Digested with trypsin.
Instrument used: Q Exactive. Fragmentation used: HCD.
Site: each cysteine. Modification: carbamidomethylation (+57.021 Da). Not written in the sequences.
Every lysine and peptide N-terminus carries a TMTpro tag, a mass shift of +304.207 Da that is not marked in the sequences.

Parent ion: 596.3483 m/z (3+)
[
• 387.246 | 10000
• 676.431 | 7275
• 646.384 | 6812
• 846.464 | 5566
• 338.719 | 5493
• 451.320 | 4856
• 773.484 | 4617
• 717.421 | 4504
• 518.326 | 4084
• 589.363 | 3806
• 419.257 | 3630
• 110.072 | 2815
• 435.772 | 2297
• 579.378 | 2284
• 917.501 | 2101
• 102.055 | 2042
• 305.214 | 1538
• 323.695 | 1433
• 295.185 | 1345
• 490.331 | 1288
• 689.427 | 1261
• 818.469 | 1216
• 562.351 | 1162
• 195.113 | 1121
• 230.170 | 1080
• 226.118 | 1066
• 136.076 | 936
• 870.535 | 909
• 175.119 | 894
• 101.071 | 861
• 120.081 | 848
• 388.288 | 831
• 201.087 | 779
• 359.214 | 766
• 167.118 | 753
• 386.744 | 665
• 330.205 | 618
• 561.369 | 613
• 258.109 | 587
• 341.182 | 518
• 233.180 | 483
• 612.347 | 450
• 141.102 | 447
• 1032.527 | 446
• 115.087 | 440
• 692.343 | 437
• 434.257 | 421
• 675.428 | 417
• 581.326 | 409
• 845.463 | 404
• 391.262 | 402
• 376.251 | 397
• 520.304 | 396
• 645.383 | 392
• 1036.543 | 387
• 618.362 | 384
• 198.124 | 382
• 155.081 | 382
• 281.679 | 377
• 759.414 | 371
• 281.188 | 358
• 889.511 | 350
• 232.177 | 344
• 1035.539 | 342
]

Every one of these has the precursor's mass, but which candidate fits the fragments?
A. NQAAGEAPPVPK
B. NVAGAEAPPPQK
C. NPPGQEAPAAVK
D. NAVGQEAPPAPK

The peptide is NVAGAEAPPPQK (B).

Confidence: 0.99
What each peak is: 451.32 (y1+), 579.38 (y2+), 676.43 (y3+), 338.72 (y3++), 773.48 (y4+), 387.25 (y4++), 870.54 (y5+), 435.77 (y5++), 419.26 (b1+), 518.33 (b2+), 589.36 (b3+), 646.38 (b4+), 717.42 (b5+), 846.46 (b6+), 917.50 (b7+), 562.35 (y2-NH3+), 281.68 (y2-NH3++), 330.21 (y3-NH3++), 391.26 (a1+), 490.33 (a2+), 561.37 (a3+), 689.43 (a5+), 818.47 (a6+), 889.51 (a7+), 167.12 (internal PP-CO), 195.11 (internal PP), 198.12 (internal PQ-CO), 201.09 (internal AE), 226.12 (internal PQ), 258.11 (internal GAE), 101.07 (immonium Q), 102.06 (immonium E), 305.21 (whole tag)